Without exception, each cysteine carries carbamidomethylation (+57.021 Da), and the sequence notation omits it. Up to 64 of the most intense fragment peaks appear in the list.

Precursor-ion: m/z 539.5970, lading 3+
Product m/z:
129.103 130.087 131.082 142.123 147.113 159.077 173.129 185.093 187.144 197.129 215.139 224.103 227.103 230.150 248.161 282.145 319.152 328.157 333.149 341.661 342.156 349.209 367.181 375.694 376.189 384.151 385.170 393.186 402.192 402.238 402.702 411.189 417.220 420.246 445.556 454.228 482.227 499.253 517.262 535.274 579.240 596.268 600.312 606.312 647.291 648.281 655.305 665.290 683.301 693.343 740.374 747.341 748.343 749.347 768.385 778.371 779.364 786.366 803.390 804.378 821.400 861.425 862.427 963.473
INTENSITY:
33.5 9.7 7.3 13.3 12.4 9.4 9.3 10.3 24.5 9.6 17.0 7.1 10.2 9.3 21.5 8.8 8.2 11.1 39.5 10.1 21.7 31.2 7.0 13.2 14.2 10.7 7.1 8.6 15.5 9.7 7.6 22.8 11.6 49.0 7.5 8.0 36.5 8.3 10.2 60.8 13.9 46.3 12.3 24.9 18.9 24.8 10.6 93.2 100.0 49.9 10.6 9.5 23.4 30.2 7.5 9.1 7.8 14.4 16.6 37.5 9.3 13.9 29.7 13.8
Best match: PPSEANSIQSAN[+0.9840]ATTK
Chance of being right: 99%
Lower-ranked matches: none in contention
Modifications: deamidation on N12
Elemental formula: C66H109N19O28
Explained intensity: 61%
Protein: RING1 and YY1-binding protein (RYBP, Q8N488)
Residues: 121-136
Species: Homo sapiens
Matched peaks: y1 (147.113); y2 (248.161); y3 (349.209); y4 (420.246); y5 (535.274); y6 (606.312); y7 (693.343); y8 (821.400); b3 (282.145); b4 (411.189); b5 (482.227); b6 (596.268); b7 (683.301); y1-H2O (129.103); y1-NH3 (130.087); y2-H2O (230.150); y4-H2O (402.238); y5-H2O (517.262); y8-H2O (803.390); y8-NH3 (804.378); b6-NH3 (579.240); b7-H2O (665.290); b8-H2O (778.371); b8-NH3 (779.364); a5 (454.228); a7 (655.305); SA-CO internal (131.082); SA internal (159.077); PS internal (185.093); PSEA internal (385.170)

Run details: Sample organism: Homo sapiens. Fragmentation by HCD.